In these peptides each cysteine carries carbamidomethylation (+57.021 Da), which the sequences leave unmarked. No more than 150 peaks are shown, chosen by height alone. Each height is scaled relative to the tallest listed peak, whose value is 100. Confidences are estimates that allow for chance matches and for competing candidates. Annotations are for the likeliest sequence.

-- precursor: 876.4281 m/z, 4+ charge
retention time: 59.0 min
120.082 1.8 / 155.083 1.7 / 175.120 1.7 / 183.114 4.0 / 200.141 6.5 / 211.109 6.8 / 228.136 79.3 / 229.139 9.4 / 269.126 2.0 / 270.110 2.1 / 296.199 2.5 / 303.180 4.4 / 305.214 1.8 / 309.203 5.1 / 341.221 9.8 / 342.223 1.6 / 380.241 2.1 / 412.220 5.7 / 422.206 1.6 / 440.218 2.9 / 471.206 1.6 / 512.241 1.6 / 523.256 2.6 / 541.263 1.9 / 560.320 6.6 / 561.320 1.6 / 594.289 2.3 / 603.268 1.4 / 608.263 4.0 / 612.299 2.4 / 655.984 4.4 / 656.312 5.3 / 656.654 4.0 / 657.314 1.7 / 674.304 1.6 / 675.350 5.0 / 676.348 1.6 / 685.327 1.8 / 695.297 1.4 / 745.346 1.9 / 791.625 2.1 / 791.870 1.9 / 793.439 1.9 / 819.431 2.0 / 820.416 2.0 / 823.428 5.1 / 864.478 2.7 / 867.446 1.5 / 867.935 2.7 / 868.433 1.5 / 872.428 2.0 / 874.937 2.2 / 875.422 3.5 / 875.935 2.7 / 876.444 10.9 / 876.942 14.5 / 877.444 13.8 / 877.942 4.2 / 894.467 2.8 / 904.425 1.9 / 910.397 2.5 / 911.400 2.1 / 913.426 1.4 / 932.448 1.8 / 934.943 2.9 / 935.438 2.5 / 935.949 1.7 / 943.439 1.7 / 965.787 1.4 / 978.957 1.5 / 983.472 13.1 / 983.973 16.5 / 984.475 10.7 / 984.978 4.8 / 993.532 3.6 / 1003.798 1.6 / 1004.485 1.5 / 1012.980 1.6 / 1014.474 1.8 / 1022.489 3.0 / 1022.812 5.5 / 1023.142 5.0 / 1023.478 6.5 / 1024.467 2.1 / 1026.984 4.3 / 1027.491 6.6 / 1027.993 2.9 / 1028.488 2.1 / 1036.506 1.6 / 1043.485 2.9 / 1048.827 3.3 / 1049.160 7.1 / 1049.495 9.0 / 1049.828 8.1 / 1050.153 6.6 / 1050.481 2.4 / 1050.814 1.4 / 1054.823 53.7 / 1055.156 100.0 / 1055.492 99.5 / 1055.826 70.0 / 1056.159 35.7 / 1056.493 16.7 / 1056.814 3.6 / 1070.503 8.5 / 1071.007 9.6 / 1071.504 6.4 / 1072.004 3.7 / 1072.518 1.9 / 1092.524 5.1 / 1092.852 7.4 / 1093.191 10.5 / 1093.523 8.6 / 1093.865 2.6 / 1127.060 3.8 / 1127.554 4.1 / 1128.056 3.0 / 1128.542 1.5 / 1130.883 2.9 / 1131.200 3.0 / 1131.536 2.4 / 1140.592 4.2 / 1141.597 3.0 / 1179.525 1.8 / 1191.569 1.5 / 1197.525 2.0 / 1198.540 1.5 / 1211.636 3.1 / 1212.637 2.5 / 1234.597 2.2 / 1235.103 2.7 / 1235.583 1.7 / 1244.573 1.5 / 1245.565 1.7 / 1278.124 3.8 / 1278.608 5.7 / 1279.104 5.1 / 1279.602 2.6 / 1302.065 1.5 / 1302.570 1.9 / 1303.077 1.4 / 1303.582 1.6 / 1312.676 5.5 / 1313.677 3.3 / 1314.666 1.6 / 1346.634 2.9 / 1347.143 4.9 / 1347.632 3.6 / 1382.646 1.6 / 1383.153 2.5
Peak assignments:
* 120.082 = imm. F
* 155.083 = internal PG
* 175.120 = y(1)
* 200.141 = a(2)
* 211.109 = b(2)-NH3
* 228.136 = b(2)
* 229.139 = b(2) iso1
* 269.126 = internal PGN
* 303.180 = y(2)
* 341.221 = b(3)
* 342.223 = b(3) iso1
* 471.206 = internal PGNMA
* 560.320 = y(4)
* 561.320 = y(4) iso1
* 608.263 = internal PGNMAH
* 655.984 = y(16)+++
* 675.350 = y(5)
* 676.348 = y(5) iso1
* 872.428 = y(7)-NH3
* 934.943 = y(15)++
* 935.438 = y(15)++ iso1
* 943.439 = b(26)+++
* 983.472 = y(16)++
* 983.973 = y(16)++ iso1
* 984.475 = y(16)++ iso2
* 984.978 = y(16)++ iso3
* 1022.489 = y(27)+++
* 1026.984 = y(17)++
* 1027.491 = y(17)++ iso1
* 1027.993 = y(17)++ iso2
* 1028.488 = y(17)++ iso3
* 1054.823 = y(28)+++
* 1055.156 = y(28)+++ iso1
* 1055.492 = y(28)+++ iso2
* 1055.826 = y(28)+++ iso3
* 1070.503 = y(18)++
* 1071.007 = y(18)++ iso1
* 1071.504 = y(18)++ iso2
* 1072.004 = y(18)++ iso3
* 1092.524 = y(29)+++
* 1092.852 = y(29)+++ iso1
* 1093.191 = y(29)+++ iso2
* 1093.523 = y(29)+++ iso3
* 1127.060 = y(19)++
* 1127.554 = y(19)++ iso1
* 1128.056 = y(19)++ iso2
* 1234.597 = y(21)++
* 1235.103 = y(21)++ iso1
* 1278.124 = y(22)++
* 1346.634 = y(23)++
* 1347.143 = y(23)++ iso1
Candidate: INIPGNMAHSSQLSSPGFCNTFRPVDDKEQR (99%)
Formula: C148H232N46O49S2
Matched intensity: 64%
Bonds covered: 15 of 30
From protein: PHD and RING finger domain-containing protein 1 (PHRF1, Q9P1Y6)
Protein positions: 779-809
Species: Homo sapiens

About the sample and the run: The sample derives from Homo sapiens. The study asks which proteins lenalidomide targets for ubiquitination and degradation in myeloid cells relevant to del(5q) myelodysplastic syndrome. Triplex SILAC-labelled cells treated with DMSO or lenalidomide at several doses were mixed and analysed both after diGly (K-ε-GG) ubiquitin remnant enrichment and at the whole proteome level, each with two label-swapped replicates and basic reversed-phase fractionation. The sample: extract: whole proteome; method: triplex SILAC (light/medium/heavy), basic reversed-phase fractionation, Q Exactive; silac mix: light DMSO, medium lenalidomide 1 uM, heavy lenalidomide 10 uM; fraction: 17. Enzyme used for proteolysis: trypsin. The technique used to fragment the peptides was HCD.